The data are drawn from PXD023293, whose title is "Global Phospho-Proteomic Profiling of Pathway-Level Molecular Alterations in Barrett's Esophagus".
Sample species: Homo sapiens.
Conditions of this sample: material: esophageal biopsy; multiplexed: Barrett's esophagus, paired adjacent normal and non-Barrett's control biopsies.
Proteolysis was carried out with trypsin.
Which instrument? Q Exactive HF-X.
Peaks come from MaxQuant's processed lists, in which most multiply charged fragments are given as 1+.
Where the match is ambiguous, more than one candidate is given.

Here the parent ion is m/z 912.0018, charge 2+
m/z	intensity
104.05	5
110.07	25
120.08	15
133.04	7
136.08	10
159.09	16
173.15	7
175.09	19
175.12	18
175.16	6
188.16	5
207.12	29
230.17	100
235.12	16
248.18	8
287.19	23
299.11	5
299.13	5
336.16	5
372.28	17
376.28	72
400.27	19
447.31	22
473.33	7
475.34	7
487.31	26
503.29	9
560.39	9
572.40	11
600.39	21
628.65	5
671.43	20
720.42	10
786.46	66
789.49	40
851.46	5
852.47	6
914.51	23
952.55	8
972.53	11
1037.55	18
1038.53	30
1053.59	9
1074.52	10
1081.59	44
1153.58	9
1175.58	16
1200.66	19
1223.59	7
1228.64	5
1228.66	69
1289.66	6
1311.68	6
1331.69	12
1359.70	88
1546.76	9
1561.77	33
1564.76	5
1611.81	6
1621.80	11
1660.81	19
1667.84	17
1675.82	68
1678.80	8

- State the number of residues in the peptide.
  Residue count: 12.

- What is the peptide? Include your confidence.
  (tmt)-GISLAN(deam)WMC(cam)LAK(tmt) (prob. 0.99)

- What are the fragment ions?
  104.05: imm(M), 133.04: imm(C(cam)), 159.09: imm(W), 230.17: tag ion, 287.19: b1, 372.28: a2, 376.28: y1, 400.27: b2, 447.31: y2, 487.31: b3, 560.39: y3, 572.40: a4, 600.39: b4, 671.43: b5, 720.42: y4, 786.46: b6, 851.46: y5, 972.53: b7, 1037.55: y6

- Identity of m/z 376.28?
  m/z 376.28 is identified as y1, representing the last residue (K), charge 1+.

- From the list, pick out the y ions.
  y1, y2, y3, y4, y5 and y6.

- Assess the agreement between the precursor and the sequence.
  The m/z should be 912.0016 in theory, so the error is +0.2 ppm.